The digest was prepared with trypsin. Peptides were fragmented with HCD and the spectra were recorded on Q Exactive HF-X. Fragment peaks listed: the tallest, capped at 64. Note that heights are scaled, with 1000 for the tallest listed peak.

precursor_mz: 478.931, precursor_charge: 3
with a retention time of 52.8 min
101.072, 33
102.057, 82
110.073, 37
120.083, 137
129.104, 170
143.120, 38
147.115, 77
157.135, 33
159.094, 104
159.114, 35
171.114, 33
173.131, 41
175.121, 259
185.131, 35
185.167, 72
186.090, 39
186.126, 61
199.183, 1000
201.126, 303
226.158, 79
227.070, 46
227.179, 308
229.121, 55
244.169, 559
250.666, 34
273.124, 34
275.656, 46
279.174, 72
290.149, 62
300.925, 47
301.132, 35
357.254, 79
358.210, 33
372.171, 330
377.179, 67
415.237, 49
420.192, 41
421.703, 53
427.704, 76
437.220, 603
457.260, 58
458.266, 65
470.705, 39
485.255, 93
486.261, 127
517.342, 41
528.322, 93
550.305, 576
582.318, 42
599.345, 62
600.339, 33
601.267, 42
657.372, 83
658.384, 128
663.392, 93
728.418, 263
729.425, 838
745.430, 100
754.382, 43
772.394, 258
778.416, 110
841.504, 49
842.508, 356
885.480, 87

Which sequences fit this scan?
GKTAGLEDIIFDR
Estimated probability: 99%

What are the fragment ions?
- y(1), 175.121
- y(2), 290.149
- y(3), 437.220
- y(4), 550.305
- y(4)++, 275.656
- y(5), 663.392
- y(6), 778.416
- b(2), 186.126
- b(4), 358.210
- b(5), 415.237
- b(6), 528.322
- b(7), 657.372
- b(8), 772.394
- b(9), 885.480
- y(2)-NH3, 273.124
- y(3)-NH3, 420.192
- b(8)-H2O, 754.382
- immonium E, 102.057
- immonium F, 120.083

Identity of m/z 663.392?
m/z 663.392 is due to y(5), that is, the last 5 residues (IIFDR), charge 1+.

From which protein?
Large ribosomal subunit protein uL18 (rplR, A0AB35FZT6, Leuconostoc gelidum), residues 82 to 94.